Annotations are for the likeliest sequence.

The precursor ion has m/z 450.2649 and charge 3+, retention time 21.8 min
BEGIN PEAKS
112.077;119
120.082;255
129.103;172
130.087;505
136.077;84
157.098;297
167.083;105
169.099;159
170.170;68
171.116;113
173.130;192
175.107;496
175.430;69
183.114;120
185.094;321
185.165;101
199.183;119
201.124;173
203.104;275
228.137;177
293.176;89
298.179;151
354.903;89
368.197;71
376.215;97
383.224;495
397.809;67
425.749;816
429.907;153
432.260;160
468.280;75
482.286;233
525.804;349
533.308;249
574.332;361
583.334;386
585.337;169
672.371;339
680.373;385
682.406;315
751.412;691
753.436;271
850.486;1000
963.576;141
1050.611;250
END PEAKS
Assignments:
583.334	y5
682.406	y6
753.436	y7
850.486	y8
425.749	y8²⁺
963.576	y9
482.286	y9²⁺
1050.611	y10
525.804	y10²⁺
228.137	b2
368.197	b4-H2O
298.179	internal-SLP
Best hit: LNASLPAVSAHIR
ID confidence: very strong
Calculated monoisotopic mass: 1347.7623 Da
Explained intensity: 37%
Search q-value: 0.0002
Precursor neutral mass: 1347.773 Da

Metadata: Recorded for this sample: material: cells; genotype: wild type; treatment: electron donor: ethanol; dose: 20 mM; medium: sulfate basal medium with cobalt and vitamin B12; time: mid-exponential phase. Cleavage enzyme: trypsin. Fragmentation by HCD; spectra measured on Orbitrap Exploris 480.